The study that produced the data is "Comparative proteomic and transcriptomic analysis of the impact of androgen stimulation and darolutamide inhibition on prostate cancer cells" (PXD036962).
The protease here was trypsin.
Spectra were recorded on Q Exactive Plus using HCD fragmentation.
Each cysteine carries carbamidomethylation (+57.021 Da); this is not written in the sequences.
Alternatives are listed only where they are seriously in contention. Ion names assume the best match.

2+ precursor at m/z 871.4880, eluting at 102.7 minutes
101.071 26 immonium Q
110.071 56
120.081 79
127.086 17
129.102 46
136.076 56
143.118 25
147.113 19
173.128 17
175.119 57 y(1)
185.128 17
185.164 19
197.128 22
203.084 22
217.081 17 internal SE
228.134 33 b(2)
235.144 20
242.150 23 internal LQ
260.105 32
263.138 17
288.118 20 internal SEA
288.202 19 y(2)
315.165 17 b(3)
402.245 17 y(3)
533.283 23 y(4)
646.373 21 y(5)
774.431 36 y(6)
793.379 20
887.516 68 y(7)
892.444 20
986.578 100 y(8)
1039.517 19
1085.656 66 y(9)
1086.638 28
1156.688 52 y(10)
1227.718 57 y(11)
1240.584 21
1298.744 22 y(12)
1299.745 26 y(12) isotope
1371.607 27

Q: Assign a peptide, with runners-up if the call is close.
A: LNSEAAAVVLQLMNIR (0.99)

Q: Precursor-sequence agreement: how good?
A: Theoretical m/z 871.4851; mass error +3.3 ppm.

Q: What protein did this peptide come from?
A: Insulin receptor substrate 1 (IRS1, P35568), residues 197 to 212.

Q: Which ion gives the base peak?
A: mz=986.578; ion=y(8); description=the last 8 residues (VLQLMNIR), charge 1+